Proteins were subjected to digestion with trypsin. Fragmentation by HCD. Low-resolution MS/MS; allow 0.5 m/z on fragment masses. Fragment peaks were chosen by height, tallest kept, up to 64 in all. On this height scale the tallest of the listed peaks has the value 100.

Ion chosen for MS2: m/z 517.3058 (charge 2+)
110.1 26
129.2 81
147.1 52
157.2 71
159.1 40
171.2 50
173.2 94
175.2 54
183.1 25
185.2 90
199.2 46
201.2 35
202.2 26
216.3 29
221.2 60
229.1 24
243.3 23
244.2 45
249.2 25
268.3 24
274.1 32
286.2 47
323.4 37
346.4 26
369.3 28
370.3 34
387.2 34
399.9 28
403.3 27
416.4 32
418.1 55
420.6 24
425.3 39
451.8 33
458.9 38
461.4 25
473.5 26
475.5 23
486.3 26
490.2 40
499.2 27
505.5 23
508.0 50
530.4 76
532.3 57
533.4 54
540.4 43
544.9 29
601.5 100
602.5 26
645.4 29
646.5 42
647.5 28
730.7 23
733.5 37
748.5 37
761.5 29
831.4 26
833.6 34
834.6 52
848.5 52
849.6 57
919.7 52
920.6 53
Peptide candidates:
#1 LATFAASKPK | near certain, 99%
PTMs: none
Formula: C48H80N12O13
Theoretical neutral mass: 1032.5968 Da
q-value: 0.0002
Order not shown by the fragments: A6-K8
Peak labels: 601.5 y6, 185.2 b2, 129.2 y1-H2O, 530.4 y5, 157.2 a2, 849.6 y8, 920.6 y9, 147.1 y1, 286.2 b3, 244.2 y2, 425.3 y8^2, 748.5 y7, 602.5 y6 iso1, 486.3 b5-H2O, 268.3 b3-H2O